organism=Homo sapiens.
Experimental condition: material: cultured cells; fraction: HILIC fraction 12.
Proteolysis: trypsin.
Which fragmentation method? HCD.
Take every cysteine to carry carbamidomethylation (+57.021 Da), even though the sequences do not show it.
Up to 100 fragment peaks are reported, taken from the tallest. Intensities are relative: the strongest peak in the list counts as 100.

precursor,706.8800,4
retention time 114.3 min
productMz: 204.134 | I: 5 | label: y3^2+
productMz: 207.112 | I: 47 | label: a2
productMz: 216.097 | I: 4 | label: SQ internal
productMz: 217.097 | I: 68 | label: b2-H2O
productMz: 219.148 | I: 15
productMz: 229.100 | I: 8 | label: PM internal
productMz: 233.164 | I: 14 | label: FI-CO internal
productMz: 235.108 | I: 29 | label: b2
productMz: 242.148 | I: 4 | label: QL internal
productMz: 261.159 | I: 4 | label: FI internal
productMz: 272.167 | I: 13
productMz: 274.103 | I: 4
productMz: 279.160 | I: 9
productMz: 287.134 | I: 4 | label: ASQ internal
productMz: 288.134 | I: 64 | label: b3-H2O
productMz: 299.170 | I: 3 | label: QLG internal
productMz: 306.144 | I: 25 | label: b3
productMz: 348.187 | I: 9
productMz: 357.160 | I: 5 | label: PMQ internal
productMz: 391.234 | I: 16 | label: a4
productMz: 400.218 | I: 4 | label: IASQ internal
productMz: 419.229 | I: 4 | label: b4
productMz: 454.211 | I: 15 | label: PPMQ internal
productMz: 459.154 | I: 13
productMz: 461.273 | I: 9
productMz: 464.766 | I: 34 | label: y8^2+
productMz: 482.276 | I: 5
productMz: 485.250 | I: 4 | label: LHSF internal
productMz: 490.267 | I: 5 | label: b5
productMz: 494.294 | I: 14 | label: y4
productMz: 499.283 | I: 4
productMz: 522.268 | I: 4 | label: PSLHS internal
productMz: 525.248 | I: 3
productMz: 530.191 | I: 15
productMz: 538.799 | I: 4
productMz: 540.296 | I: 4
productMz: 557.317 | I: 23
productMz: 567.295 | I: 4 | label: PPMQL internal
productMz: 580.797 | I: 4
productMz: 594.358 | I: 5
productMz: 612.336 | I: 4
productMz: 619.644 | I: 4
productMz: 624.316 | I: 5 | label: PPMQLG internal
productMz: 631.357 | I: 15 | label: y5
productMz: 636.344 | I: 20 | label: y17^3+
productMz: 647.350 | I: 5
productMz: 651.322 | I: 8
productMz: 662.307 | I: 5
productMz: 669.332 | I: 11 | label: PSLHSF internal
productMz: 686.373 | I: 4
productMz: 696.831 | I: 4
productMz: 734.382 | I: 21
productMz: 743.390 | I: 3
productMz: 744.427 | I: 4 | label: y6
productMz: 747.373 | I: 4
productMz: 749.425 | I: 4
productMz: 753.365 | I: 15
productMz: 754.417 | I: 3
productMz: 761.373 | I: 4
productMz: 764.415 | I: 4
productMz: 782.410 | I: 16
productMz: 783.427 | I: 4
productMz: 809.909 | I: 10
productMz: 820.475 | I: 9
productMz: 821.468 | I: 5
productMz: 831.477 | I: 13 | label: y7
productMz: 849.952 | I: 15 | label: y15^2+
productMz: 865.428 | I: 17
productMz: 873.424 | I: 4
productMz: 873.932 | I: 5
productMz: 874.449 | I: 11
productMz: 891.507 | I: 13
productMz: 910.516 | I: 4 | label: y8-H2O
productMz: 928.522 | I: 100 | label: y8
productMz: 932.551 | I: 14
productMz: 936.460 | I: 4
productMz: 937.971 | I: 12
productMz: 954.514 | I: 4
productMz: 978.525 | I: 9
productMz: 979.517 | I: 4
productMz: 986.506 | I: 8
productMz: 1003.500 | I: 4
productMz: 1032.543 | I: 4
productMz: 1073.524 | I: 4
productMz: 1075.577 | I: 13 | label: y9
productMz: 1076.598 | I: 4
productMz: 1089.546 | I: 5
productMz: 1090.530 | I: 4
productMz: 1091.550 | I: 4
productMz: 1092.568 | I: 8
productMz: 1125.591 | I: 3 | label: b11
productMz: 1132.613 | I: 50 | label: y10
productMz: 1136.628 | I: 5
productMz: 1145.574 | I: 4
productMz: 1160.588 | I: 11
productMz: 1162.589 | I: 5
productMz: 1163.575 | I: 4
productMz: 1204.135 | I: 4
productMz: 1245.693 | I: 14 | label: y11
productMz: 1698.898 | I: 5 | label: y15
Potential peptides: {"FSAIASQLVHAPPMQLGFPSLHSFIK as its M+1 isotope": "85%"}
Modified residues: none
Matched intensity: 60%
Source protein: Kinesin-like protein KIF20A (KIF20A, O95235)
Precursor neutral mass: 2823.491 Da (M+1 peak)